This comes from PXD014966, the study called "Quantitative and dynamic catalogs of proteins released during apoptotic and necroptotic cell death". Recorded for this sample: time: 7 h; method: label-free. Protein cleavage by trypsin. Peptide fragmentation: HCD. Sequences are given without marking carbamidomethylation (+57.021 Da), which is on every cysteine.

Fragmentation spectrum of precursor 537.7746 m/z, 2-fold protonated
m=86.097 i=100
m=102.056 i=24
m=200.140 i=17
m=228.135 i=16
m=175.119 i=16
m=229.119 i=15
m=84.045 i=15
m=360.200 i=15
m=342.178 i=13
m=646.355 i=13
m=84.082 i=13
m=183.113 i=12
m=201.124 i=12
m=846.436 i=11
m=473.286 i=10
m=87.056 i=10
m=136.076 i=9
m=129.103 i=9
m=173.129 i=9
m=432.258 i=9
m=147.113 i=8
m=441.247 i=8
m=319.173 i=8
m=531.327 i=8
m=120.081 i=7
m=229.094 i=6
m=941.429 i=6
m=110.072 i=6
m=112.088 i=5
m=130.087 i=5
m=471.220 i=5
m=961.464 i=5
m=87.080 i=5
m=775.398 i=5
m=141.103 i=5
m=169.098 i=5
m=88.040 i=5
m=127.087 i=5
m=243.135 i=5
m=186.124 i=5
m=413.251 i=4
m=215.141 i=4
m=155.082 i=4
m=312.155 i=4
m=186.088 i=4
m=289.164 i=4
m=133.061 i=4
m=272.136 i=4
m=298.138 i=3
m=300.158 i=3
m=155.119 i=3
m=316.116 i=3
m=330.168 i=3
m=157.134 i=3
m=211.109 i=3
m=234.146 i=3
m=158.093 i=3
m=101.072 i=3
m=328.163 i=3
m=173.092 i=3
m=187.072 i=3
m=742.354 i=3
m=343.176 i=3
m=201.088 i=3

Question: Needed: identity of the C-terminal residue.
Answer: Arginine, written R.

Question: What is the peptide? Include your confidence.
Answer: LDAEDVIGSR
Chance of being right: 99%
Other candidates: none

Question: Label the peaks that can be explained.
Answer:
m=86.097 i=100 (imm(L/I))
m=102.056 i=24 (imm(E))
m=200.140 i=17 (unassigned)
m=228.135 i=16 (unassigned)
m=175.119 i=16 (y1)
m=229.119 i=15 (b2)
m=84.045 i=15 (imm(E-H2O))
m=360.200 i=15 (unassigned)
m=342.178 i=13 (unassigned)
m=646.355 i=13 (y6)
m=84.082 i=13 (unassigned)
m=183.113 i=12 (unassigned)
m=201.124 i=12 (a2)
m=846.436 i=11 (y8)
m=473.286 i=10 (unassigned)
m=87.056 i=10 (unassigned)
m=136.076 i=9 (unassigned)
m=129.103 i=9 (unassigned)
m=173.129 i=9 (unassigned)
m=432.258 i=9 (y4)
m=147.113 i=8 (unassigned)
m=441.247 i=8 (unassigned)
m=319.173 i=8 (y3)
m=531.327 i=8 (y5)
m=120.081 i=7 (unassigned)
m=229.094 i=6 (unassigned)
m=941.429 i=6 (unassigned)
m=110.072 i=6 (unassigned)
m=112.088 i=5 (imm(R-NH3))
m=130.087 i=5 (unassigned)
m=471.220 i=5 (unassigned)
m=961.464 i=5 (y9)
m=87.080 i=5 (unassigned)
m=775.398 i=5 (y7)
m=141.103 i=5 (unassigned)
m=169.098 i=5 (unassigned)
m=88.040 i=5 (imm(D))
m=127.087 i=5 (unassigned)
m=243.135 i=5 (unassigned)
m=186.124 i=5 (unassigned)
m=413.251 i=4 (unassigned)
m=215.141 i=4 (unassigned)
m=155.082 i=4 (unassigned)
m=312.155 i=4 (unassigned)
m=186.088 i=4 (unassigned)
m=289.164 i=4 (unassigned)
m=133.061 i=4 (unassigned)
m=272.136 i=4 (unassigned)
m=298.138 i=3 (unassigned)
m=300.158 i=3 (b3)
m=155.119 i=3 (unassigned)
m=316.116 i=3 (int. DAE)
m=330.168 i=3 (unassigned)
m=157.134 i=3 (unassigned)
m=211.109 i=3 (b2-H2O)
m=234.146 i=3 (unassigned)
m=158.093 i=3 (y1-NH3)
m=101.072 i=3 (unassigned)
m=328.163 i=3 (unassigned)
m=173.092 i=3 (unassigned)
m=187.072 i=3 (unassigned)
m=742.354 i=3 (unassigned)
m=343.176 i=3 (unassigned)
m=201.088 i=3 (unassigned)

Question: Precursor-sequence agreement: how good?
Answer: The calculated m/z is 537.7749, so the error is -0.6 ppm.

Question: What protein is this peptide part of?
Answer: Proliferation marker protein Ki-67 (MKI67, P46013), residues 2893 to 2902.

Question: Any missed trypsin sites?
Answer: There are none.

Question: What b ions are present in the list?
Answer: b2 and b3.